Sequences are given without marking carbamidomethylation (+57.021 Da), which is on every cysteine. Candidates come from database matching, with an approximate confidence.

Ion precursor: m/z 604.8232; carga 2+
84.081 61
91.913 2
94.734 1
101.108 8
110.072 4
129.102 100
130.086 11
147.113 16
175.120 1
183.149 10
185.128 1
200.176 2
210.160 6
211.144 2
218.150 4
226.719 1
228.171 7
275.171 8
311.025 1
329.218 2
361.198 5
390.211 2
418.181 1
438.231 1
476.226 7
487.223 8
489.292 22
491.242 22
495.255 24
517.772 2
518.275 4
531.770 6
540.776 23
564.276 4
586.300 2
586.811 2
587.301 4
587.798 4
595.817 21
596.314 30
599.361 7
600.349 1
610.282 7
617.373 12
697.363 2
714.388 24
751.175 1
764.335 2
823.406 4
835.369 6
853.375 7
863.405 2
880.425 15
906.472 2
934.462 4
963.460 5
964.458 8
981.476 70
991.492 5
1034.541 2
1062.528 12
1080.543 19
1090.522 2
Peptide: KVTGGRN[Deamidated]GYGAK (prob. 0.99)
Molecular formula: C51H85N17O17
Error: +0.8 ppm
Bond coverage: 10 of 11
Observed mass: 1207.632 Da
Order not shown by the fragments: G5-R6
What each peak is:
y1	147.113
y2	218.150
y3	275.171
y4	438.231
y5	495.255
y6	610.282
y8	823.406
y9	880.425
y10	981.476
y10 2+	491.242
y11	1080.543
y11 2+	540.776
b2	228.171
b3	329.218
b6	599.361
b7	714.388
b10	991.492
b11	1062.528
b11 2+	531.770
y1-H2O	129.102
y1-NH3	130.086
y9-NH3	863.405
y10-H2O	963.460
b2-H2O	210.160
b2-NH3	211.144
b7-NH3	697.363
a1	101.108
a2	200.176
a11	1034.541
p-H2O 2+	595.817
p-NH3 2+	596.314
K-NH3 immonium	84.081

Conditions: Organism of origin: Homo sapiens. Sample conditions: strain: U2OS; treatment: hydroxyurea; time: 24 h; extract: His10-SUMO-2 conjugate purification (denaturing). enzyme=trypsin. Fragmentation | HCD.